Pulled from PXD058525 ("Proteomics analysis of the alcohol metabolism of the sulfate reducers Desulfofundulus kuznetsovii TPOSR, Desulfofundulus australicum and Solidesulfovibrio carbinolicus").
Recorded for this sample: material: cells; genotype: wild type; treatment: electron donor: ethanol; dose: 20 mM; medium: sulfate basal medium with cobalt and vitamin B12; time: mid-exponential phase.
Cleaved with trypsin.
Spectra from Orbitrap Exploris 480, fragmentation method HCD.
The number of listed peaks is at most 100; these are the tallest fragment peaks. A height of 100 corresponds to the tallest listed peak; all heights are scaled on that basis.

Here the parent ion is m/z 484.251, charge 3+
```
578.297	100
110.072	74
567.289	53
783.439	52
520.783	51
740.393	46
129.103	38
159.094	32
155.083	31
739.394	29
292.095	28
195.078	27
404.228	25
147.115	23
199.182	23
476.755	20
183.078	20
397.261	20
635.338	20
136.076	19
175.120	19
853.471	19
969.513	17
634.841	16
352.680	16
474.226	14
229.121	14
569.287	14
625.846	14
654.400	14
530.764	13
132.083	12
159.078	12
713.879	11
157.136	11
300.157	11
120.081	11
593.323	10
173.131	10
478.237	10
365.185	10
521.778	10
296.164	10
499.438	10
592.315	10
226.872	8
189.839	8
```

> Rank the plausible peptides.
(-17.03)-QALDAWEEKHLK [high, 99%]

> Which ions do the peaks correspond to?
578.297 [y9^2]; 110.072 [immonium H]; 783.439 [y6]; 520.783 [y8^2]; 129.103 [y1-H2O]; 159.094 [immonium W]; 155.083 [a2]; 147.115 [y1]; 476.755 [y7-NH3^2]; 183.078 [b2]; 397.261 [y3]; 635.338 [y10^2 13C]; 969.513 [y7]; 634.841 [y10^2]; 229.121 [internal-LD]; 569.287 [y9-H2O^2]; 625.846 [y10-H2O^2]; 654.400 [y5]; 300.157 [internal-ALD]; 296.164 [b3]

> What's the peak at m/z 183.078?
The ion b2 gives the peak at m/z 183.078; it corresponds to the first 2 residues (QA), charge 1+.

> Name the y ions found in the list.
y1, y3, y5, y6, y7, y8, y9 and y10.

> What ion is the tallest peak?
You are looking at y9^2 at m/z 578.297, which corresponds to the last 9 residues (DAWEEKHLK), charge 2+.